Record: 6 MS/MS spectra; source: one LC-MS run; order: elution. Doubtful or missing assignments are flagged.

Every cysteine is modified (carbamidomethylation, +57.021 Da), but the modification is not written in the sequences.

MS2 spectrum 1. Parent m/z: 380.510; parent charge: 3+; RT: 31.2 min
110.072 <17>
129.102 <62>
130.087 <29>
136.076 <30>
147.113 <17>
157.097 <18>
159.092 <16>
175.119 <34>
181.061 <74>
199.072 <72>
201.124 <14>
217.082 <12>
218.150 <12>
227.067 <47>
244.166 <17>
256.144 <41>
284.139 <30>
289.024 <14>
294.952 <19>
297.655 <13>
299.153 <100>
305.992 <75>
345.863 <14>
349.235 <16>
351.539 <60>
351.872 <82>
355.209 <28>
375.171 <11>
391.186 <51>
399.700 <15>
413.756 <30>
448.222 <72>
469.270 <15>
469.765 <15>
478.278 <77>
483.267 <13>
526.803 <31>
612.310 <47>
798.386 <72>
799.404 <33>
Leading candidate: EDPWEQHAK
Assignment confidence: confident, 99%
Ions assigned:
110.072 <17> <imm H>
129.102 <62> <y1-18>
130.087 <29> <y1-17>
136.076 <30> <unknown>
147.113 <17> <y1>
157.097 <18> <unknown>
159.092 <16> <imm W>
175.119 <34> <unknown>
181.061 <74> <unknown>
199.072 <72> <unknown>
201.124 <14> <y2-17>
217.082 <12> <a2>
218.150 <12> <y2>
227.067 <47> <b2-18>
244.166 <17> <unknown>
256.144 <41> <unknown>
284.139 <30> <unknown>
289.024 <14> <unknown>
294.952 <19> <unknown>
297.655 <13> <y5-18^2+>
299.153 <100> <y7^3+>
305.992 <75> <unknown>
345.863 <14> <unknown>
349.235 <16> <unknown>
351.539 <60> <unknown>
351.872 <82> <unknown>
355.209 <28> <y3>
375.171 <11> <unknown>
391.186 <51> <y6-17^2+>
399.700 <15> <y6^2+>
413.756 <30> <unknown>
448.222 <72> <y7^2+>
469.270 <15> <unknown>
469.765 <15> <unknown>
478.278 <77> <unknown>
483.267 <13> <y4>
526.803 <31> <unknown>
612.310 <47> <y5>
798.386 <72> <y6>
799.404 <33> <unknown>

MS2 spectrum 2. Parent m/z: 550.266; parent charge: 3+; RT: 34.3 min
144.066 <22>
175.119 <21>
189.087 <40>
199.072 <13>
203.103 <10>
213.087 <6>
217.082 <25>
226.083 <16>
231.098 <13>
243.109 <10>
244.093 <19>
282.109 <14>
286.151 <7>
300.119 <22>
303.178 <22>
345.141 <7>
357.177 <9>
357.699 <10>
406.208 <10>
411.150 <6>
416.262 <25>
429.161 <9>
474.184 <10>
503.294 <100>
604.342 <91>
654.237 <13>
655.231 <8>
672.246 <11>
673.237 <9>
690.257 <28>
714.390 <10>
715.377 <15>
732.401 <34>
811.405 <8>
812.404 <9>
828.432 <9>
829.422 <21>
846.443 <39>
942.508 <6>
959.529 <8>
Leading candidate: DTTENELNQTSLQR
Assignment confidence: confident, 99%
Ions assigned:
144.066 <22> <unknown>
175.119 <21> <y1>
189.087 <40> <a2>
199.072 <13> <b2-18>
203.103 <10> <int TT>
213.087 <6> <int TE-18>
217.082 <25> <b2>
226.083 <16> <int EN-18>
231.098 <13> <int TE>
243.109 <10> <int NQ>
244.093 <19> <int EN>
282.109 <14> <unknown>
286.151 <7> <y2-17>
300.119 <22> <b3-18>
303.178 <22> <y2>
345.141 <7> <int TEN>
357.177 <9> <int NEL>
357.699 <10> <y6-18^2+>
406.208 <10> <unknown>
411.150 <6> <unknown>
416.262 <25> <y3>
429.161 <9> <b4-18>
474.184 <10> <int TENE>
503.294 <100> <y4>
604.342 <91> <y5>
654.237 <13> <unknown>
655.231 <8> <unknown>
672.246 <11> <b6-18>
673.237 <9> <b6-17>
690.257 <28> <b6>
714.390 <10> <y6-18>
715.377 <15> <y6-17>
732.401 <34> <y6>
811.405 <8> <unknown>
812.404 <9> <unknown>
828.432 <9> <y7-18>
829.422 <21> <y7-17>
846.443 <39> <y7>
942.508 <6> <y8-17>
959.529 <8> <y8>

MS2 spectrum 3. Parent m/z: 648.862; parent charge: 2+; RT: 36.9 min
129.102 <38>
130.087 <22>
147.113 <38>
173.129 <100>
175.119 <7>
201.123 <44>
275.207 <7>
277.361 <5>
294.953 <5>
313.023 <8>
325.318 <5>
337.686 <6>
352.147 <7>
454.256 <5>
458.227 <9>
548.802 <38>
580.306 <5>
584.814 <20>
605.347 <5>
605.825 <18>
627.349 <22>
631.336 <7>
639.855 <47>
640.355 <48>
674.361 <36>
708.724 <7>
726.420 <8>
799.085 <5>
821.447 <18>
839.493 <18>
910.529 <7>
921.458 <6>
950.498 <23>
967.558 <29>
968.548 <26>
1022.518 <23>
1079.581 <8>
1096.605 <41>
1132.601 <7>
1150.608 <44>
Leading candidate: EAQ(+0.98)QLVQRVPK
Assignment confidence: doubtful, 15%
Runners-up: EAQQLVQ(+0.98)RVPK - doubtful, 10%; EAQQ(+0.98)LVQRVPK - doubtful, 5%
The fragments leave the site open.
Ions assigned (best match):
129.102 <38> <y1-18>
130.087 <22> <y1-17>
147.113 <38> <y1>
173.129 <100> <unknown>
175.119 <7> <unknown>
201.123 <44> <unknown>
275.207 <7> <unknown>
277.361 <5> <unknown>
294.953 <5> <unknown>
313.023 <8> <unknown>
325.318 <5> <unknown>
337.686 <6> <unknown>
352.147 <7> <unknown>
454.256 <5> <unknown>
458.227 <9> <unknown>
548.802 <38> <unknown>
580.306 <5> <unknown>
584.814 <20> <unknown>
605.347 <5> <unknown>
605.825 <18> <unknown>
627.349 <22> <unknown>
631.336 <7> <unknown>
639.855 <47> <precursor-18^2+>
640.355 <48> <precursor-17^2+>
674.361 <36> <unknown>
708.724 <7> <unknown>
726.420 <8> <unknown>
799.085 <5> <unknown>
821.447 <18> <unknown>
839.493 <18> <unknown>
910.529 <7> <unknown>
921.458 <6> <unknown>
950.498 <23> <unknown>
967.558 <29> <unknown>
968.548 <26> <unknown>
1022.518 <23> <unknown>
1079.581 <8> <unknown>
1096.605 <41> <unknown>
1132.601 <7> <b10-18>
1150.608 <44> <b10>

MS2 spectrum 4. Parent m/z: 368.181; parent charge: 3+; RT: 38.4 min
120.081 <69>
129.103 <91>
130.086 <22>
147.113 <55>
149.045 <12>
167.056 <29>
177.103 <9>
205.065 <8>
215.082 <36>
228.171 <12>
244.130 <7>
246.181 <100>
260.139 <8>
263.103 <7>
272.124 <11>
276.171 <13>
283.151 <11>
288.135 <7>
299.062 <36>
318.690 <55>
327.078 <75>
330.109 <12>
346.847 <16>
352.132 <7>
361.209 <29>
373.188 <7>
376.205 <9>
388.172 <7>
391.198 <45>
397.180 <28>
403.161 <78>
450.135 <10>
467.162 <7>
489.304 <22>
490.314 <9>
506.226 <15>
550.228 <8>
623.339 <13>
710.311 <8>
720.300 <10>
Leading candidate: M(+15.99)GFDFKDVK
Assignment confidence: confident, 99%
Ions assigned:
120.081 <69> <imm F>
129.103 <91> <y1-18>
130.086 <22> <y1-17>
147.113 <55> <y1>
149.045 <12> <unknown>
167.056 <29> <unknown>
177.103 <9> <unknown>
205.065 <8> <b2>
215.082 <36> <unknown>
228.171 <12> <y2-18>
244.130 <7> <unknown>
246.181 <100> <y2>
260.139 <8> <unknown>
263.103 <7> <unknown>
272.124 <11> <unknown>
276.171 <13> <unknown>
283.151 <11> <unknown>
288.135 <7> <b3-64>
299.062 <36> <unknown>
318.690 <55> <y5^2+>
327.078 <75> <unknown>
330.109 <12> <unknown>
346.847 <16> <precursor-64^3+>
352.132 <7> <b3>
361.209 <29> <y3>
373.188 <7> <unknown>
376.205 <9> <y6^2+>
388.172 <7> <unknown>
391.198 <45> <int DFK>
397.180 <28> <unknown>
403.161 <78> <b4-64>
450.135 <10> <unknown>
467.162 <7> <b4>
489.304 <22> <y4>
490.314 <9> <unknown>
506.226 <15> <int DFKD>
550.228 <8> <b5-64>
623.339 <13> <unknown>
710.311 <8> <unknown>
720.300 <10> <unknown>

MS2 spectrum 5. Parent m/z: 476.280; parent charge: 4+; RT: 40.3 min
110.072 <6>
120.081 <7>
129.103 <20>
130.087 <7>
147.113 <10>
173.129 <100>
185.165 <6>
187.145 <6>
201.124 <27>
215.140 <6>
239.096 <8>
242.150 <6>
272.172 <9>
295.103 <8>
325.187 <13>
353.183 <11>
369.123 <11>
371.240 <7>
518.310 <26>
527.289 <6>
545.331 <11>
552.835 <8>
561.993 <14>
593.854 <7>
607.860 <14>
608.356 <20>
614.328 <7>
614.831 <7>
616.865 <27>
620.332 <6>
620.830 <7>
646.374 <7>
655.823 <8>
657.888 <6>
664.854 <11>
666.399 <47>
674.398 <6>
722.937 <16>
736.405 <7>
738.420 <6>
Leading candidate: SLEGALVQTTKKTPSLTK
Assignment confidence: fairly confident, 90%
Ions assigned:
110.072 <6> <unknown>
120.081 <7> <unknown>
129.103 <20> <y1-18>
130.087 <7> <y1-17>
147.113 <10> <y1>
173.129 <100> <a2>
185.165 <6> <unknown>
187.145 <6> <int LT-28>
201.124 <27> <b2>
215.140 <6> <int LT>
239.096 <8> <unknown>
242.150 <6> <int GAL>
272.172 <9> <unknown>
295.103 <8> <unknown>
325.187 <13> <unknown>
353.183 <11> <unknown>
369.123 <11> <unknown>
371.240 <7> <unknown>
518.310 <26> <unknown>
527.289 <6> <unknown>
545.331 <11> <y5>
552.835 <8> <y10^2+>
561.993 <14> <unknown>
593.854 <7> <unknown>
607.860 <14> <y11-18^2+>
608.356 <20> <y11-17^2+>
614.328 <7> <unknown>
614.831 <7> <unknown>
616.865 <27> <y11^2+>
620.332 <6> <unknown>
620.830 <7> <unknown>
646.374 <7> <y6>
655.823 <8> <unknown>
657.888 <6> <y12-17^2+>
664.854 <11> <unknown>
666.399 <47> <y12^2+>
674.398 <6> <unknown>
722.937 <16> <y13^2+>
736.405 <7> <unknown>
738.420 <6> <unknown>

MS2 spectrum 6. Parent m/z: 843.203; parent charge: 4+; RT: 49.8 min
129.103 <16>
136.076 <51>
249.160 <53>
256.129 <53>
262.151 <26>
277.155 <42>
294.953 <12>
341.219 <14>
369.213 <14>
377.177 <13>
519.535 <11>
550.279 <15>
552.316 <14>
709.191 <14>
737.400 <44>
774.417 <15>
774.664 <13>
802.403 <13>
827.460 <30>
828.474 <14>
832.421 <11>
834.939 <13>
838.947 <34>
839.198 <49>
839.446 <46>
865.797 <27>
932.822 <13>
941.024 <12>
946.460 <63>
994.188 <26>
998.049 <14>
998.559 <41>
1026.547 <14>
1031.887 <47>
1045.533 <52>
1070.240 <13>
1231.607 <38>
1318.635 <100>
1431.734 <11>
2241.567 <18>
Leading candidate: YLLEEKGHEYINNIHLTRSLEGALVQTTK
Assignment confidence: fairly confident, 90%
Ions assigned:
129.103 <16> <y1-18>
136.076 <51> <imm Y>
249.160 <53> <a2>
256.129 <53> <unknown>
262.151 <26> <unknown>
277.155 <42> <b2>
294.953 <12> <unknown>
341.219 <14> <int LVQ>
369.213 <14> <unknown>
377.177 <13> <unknown>
519.535 <11> <unknown>
550.279 <15> <b9^2+>
552.316 <14> <unknown>
709.191 <14> <unknown>
737.400 <44> <unknown>
774.417 <15> <unknown>
774.664 <13> <unknown>
802.403 <13> <b13^2+>
827.460 <30> <y15^2+>
828.474 <14> <unknown>
832.421 <11> <unknown>
834.939 <13> <unknown>
838.947 <34> <precursor-17^4+>
839.198 <49> <precursor-17^4+ M+1>
839.446 <46> <precursor-17^4+ M+2>
865.797 <27> <unknown>
932.822 <13> <unknown>
941.024 <12> <y17^2+>
946.460 <63> <unknown>
994.188 <26> <y26^3+>
998.049 <14> <y18^2+>
998.559 <41> <unknown>
1026.547 <14> <unknown>
1031.887 <47> <y27^3+>
1045.533 <52> <unknown>
1070.240 <13> <unknown>
1231.607 <38> <unknown>
1318.635 <100> <unknown>
1431.734 <11> <unknown>
2241.567 <18> <unknown>

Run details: Species: Homo sapiens. Enzyme: trypsin. MS2 fragmentation method: HCD.